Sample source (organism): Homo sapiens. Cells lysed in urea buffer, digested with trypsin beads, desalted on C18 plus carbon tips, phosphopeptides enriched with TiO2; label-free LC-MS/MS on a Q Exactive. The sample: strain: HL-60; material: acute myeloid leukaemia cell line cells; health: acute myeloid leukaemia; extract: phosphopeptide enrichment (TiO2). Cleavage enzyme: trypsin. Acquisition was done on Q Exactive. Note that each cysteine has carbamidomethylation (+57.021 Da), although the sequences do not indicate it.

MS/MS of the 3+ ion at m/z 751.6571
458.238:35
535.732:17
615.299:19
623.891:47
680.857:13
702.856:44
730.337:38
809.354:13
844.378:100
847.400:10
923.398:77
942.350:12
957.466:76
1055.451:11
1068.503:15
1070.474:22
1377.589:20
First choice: ANNLHSGDNFQLNDS[Phospho]EIER [very likely, 90%]
Formula: C89H138N29O38P
Calculated monoisotopic mass: 2251.9495 Da
Bond coverage: 5 of 18
Source protein: Oxysterol-binding protein-related protein 8 (OSBPL8, Q9BZF1)
Position in protein: 300-318
Taxon: Homo sapiens
Residues the ladder does not order: A1-D8, N13-R19
Labelled peaks: 535.732 b10++; 615.299 y5-H3PO4; 730.337 y6-H3PO4; 809.354 b8; 844.378 y7-H3PO4; 923.398 b9; 942.350 y7; 957.466 y8-H3PO4; 1055.451 y8; 1070.474 b10